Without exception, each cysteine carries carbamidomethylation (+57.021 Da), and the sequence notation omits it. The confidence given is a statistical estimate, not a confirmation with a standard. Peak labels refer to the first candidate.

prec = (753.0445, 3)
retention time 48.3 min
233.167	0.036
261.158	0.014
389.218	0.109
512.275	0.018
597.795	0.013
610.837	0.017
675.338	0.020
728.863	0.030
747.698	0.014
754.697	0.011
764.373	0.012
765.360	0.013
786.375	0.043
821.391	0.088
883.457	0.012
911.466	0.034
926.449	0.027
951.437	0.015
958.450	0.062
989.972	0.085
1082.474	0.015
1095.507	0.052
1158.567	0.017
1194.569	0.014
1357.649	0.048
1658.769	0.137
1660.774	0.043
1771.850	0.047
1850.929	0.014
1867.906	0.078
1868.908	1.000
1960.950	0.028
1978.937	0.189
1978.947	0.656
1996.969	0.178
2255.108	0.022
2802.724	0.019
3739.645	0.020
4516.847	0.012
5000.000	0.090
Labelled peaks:
y6 764.373
y7 +G 821.391
y8 +H 958.450
y9 +H 1095.507
y10 +V 1194.569
y10²⁺ 597.795
y11 +Y 1357.649
y12²⁺ +V 728.863
y13²⁺ +D 786.375
y14 +S 1658.769
y15 +I 1771.850
y16 +P 1868.908
y17 +Q 1996.969
b2 +FI 261.158
b3 +Q 389.218
b16²⁺ 911.466
y16-H2O 1850.929
y16-NH3²⁺ 926.449
y17-H2O 1978.947
y17-H2O²⁺ 989.972
b8-NH3 883.457
a2 233.167
internal PISDV 512.275
internal PISDVY 675.338
ID: FIQPISDVYVHHGQEANFR 0.99
Modified residues: none
Theoretical neutral mass: 2256.1076 Da
Explained intensity: 82%
Residues whose order the peaks leave open: F1-I2, Q14-A16, N17-R19

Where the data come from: The sample originates from Adineta vaga. The proteins were cleaved with trypsin. MS used: timsTOF Pro.